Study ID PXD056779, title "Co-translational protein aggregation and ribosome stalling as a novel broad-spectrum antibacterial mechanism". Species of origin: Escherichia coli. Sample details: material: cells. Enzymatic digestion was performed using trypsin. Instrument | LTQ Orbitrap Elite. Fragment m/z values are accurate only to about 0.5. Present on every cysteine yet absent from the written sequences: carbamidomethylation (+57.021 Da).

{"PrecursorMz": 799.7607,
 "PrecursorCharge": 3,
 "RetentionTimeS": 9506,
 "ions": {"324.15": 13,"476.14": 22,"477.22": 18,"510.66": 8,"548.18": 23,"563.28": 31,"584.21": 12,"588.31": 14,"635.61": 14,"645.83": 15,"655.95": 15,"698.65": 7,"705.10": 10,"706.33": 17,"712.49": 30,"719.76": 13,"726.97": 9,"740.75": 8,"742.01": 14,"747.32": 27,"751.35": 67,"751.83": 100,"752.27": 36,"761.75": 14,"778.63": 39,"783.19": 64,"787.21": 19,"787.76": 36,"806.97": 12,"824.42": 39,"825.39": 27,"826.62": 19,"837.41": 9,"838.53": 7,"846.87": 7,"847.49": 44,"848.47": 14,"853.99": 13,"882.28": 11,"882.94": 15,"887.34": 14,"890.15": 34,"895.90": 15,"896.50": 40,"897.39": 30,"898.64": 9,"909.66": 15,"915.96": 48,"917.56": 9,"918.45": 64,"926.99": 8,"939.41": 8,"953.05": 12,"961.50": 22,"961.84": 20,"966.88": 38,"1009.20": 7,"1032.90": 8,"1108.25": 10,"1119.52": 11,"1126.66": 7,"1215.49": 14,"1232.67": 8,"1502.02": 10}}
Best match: LAFFRDAPAPWQATPPGGAVSLK
Match confidence: possible, 60%
Peaks accounted for:
  563.28 y12++
  705.10 y14++
  740.75 y15++
  787.21 b14++
  824.42 y17++
  882.28 y18++
  918.45 b8+
  961.50 a9+